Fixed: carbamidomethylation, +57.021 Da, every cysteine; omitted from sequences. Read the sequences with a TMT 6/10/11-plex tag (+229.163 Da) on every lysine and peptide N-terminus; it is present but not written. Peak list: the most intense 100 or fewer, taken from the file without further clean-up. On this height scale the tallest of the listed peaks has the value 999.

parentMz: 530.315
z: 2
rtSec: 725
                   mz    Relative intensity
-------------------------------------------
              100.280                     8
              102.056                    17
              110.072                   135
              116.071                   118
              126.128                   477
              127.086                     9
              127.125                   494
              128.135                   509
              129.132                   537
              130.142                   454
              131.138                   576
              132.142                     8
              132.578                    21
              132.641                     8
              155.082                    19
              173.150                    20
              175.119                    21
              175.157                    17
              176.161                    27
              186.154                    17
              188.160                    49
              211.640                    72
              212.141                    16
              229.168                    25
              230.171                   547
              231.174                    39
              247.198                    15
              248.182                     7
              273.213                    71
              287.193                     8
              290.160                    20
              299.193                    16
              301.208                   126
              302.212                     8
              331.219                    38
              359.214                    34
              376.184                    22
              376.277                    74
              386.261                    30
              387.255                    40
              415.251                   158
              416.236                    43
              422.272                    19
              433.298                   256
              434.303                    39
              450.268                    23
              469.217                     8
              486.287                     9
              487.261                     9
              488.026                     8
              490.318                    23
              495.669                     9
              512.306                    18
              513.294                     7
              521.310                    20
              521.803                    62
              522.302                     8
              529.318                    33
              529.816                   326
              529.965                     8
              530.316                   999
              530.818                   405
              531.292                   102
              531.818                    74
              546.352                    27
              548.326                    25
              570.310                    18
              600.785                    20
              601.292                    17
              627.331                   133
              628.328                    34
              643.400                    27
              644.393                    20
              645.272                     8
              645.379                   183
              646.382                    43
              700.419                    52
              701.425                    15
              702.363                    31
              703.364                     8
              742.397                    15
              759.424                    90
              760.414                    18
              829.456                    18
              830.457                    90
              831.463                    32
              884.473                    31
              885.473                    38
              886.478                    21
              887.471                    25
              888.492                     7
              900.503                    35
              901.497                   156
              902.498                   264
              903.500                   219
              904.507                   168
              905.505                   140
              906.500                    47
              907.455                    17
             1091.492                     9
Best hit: ADGGGPK [possible, 55%]
Observed mass: 1058.615 Da
What each peak is:
mz,ion
126.128,reporter ion
127.125,reporter ion
128.135,reporter ion
129.132,reporter ion
130.142,reporter ion
131.138,reporter ion
132.142,reporter ion 13C
230.171,whole tag
231.174,whole tag 13C
273.213,a1
301.208,b1
302.212,b1 13C
376.277,y1
416.236,b2
521.310,precursor-H2O^2
521.803,precursor-NH3^2
522.302,precursor-NH3^2 13C
530.316,precursor^2
530.818,precursor^2 13C
644.393,y5
742.397,y6-NH3
759.424,y6

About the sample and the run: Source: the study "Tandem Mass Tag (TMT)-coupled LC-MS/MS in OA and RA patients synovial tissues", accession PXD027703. This one is from Homo sapiens. The protease used was trypsin. Fragmentation was carried out by HCD, with Q Exactive as the instrument.